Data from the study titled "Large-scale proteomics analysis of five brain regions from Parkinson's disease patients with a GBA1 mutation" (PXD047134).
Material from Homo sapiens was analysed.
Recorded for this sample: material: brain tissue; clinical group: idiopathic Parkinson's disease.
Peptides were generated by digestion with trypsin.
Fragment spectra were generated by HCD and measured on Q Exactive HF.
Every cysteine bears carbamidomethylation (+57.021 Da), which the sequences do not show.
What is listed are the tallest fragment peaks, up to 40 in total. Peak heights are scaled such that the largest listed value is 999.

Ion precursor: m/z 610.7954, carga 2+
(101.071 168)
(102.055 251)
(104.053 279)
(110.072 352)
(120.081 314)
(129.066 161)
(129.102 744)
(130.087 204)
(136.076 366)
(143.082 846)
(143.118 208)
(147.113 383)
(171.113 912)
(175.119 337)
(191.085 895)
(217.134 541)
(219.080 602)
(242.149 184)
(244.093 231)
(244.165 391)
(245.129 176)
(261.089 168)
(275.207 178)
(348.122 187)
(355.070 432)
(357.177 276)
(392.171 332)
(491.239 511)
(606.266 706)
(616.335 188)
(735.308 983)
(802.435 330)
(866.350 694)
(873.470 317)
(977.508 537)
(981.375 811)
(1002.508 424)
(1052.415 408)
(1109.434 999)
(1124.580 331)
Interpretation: SMEASVDVSAPK
Probability: 99%
Modifications: none | Formula: C50H85N13O20S | Precursor mass error: +0.6 ppm | Explained intensity: 30% | Bonds covered: 6 of 11 | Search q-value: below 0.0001 | Protein: Protein AHNAK2 (AHNAK2, Q8IVF2) | Residues the ladder does not order: S1-M2, S5-V6, D7-A10
Labelled peaks:
(101.071 168) <none>
(102.055 251) <E immonium>
(104.053 279) <M immonium>
(110.072 352) <none>
(120.081 314) <none>
(129.066 161) <none>
(129.102 744) <y1-H2O>
(130.087 204) <y1-NH3>
(136.076 366) <none>
(143.082 846) <none>
(143.118 208) <none>
(147.113 383) <y1>
(171.113 912) <none>
(175.119 337) <none>
(191.085 895) <a2>
(217.134 541) <none>
(219.080 602) <b2>
(242.149 184) <none>
(244.093 231) <none>
(244.165 391) <y2>
(245.129 176) <none>
(261.089 168) <none>
(275.207 178) <none>
(348.122 187) <b3>
(355.070 432) <none>
(357.177 276) <none>
(392.171 332) <none>
(491.239 511) <none>
(606.266 706) <none>
(616.335 188) <y6>
(735.308 983) <none>
(802.435 330) <y8>
(866.350 694) <none>
(873.470 317) <y9>
(977.508 537) <none>
(981.375 811) <none>
(1002.508 424) <y10>
(1052.415 408) <none>
(1109.434 999) <none>
(1124.580 331) <none>
Likely co-fragmented peptide: LGADMEDVCGR [z=2] - b2 (171.113) | y1 (175.119) | b3 (242.149) | b4 (357.177) | y3 (392.171) | y4 (491.239) | y5 (606.266) | y6 (735.308) | y7 (866.350) | y8 (981.375) | y9 (1052.415) | y10 (1109.434)